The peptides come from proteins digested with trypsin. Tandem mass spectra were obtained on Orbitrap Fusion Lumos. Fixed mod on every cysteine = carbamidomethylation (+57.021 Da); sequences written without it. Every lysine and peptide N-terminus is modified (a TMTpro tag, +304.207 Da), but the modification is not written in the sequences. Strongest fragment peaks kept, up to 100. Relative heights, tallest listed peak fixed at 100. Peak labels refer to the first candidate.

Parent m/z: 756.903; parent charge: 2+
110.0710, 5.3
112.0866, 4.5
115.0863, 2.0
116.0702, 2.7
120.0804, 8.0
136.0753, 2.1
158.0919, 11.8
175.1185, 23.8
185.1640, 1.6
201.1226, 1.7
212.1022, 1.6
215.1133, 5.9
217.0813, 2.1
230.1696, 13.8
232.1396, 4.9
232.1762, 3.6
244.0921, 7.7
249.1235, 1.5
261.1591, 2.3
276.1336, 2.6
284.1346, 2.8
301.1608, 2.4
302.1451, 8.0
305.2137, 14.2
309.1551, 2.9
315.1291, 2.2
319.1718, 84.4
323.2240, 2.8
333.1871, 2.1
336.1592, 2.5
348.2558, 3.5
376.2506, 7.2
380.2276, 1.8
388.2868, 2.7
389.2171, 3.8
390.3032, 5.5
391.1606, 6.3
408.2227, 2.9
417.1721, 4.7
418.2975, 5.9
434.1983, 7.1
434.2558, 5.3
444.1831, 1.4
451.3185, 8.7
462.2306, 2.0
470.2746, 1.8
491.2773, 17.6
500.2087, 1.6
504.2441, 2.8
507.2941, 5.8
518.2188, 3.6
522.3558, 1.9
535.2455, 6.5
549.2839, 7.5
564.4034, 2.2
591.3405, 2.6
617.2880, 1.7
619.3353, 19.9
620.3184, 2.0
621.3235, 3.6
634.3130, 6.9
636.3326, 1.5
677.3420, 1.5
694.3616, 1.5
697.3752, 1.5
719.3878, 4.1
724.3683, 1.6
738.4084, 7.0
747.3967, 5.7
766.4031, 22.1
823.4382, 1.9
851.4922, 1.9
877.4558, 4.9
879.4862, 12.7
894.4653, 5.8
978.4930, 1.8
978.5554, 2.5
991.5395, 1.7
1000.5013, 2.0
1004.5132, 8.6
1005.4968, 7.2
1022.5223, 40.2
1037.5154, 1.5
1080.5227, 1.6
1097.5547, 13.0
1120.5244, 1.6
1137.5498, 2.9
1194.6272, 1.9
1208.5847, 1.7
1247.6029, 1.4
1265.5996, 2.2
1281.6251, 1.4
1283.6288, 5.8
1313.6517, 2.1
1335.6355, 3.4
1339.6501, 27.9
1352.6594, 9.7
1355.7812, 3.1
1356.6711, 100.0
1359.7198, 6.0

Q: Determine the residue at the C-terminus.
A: Arginine, i.e. R.

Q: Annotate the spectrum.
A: 175.1185: y1, 232.1396: y2, 319.1718: y3, 434.1983: y4, 535.2455: y5, 634.3130: y6, 747.3967: y7, 894.4653: y8, 1022.5223: y9, 1137.5498: y10, 376.2506: b1, 491.2773: b2, 619.3353: b3, 766.4031: b4, 879.4862: b5, 978.5554: b6, 1194.6272: b8, 158.0919: y1-NH3, 215.1133: y2-NH3, 301.1608: y3-H2O, 302.1451: y3-NH3, 417.1721: y4-NH3, 518.2188: y5-NH3, 617.2880: y6-NH3, 1004.5132: y9-H2O, 1005.4968: y9-NH3, 1120.5244: y10-NH3, 348.2558: a1, 591.3405: a3, 738.4084: a4, 851.4922: a5, 201.1226: int VT, 217.0813: int TD, 244.0921: int DQ, 261.1591: int FL, 276.1336: int QF, 389.2171: int QFL, 391.1606: int DQF, 504.2441: int DQFL, 112.0866: imm R-NH3, 120.0804: imm F, 305.2137: cleaved tag

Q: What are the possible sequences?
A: ADQFLVTDSGR
Estimated probability: 0.99

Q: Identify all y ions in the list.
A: y1, y2, y3, y4, y5, y6, y7, y8, y9 and y10.

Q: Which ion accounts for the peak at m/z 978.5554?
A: m/z 978.5554 is b6: the first 6 residues (ADQFLV), charge 1+.

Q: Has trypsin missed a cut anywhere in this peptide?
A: Missed sites: 0.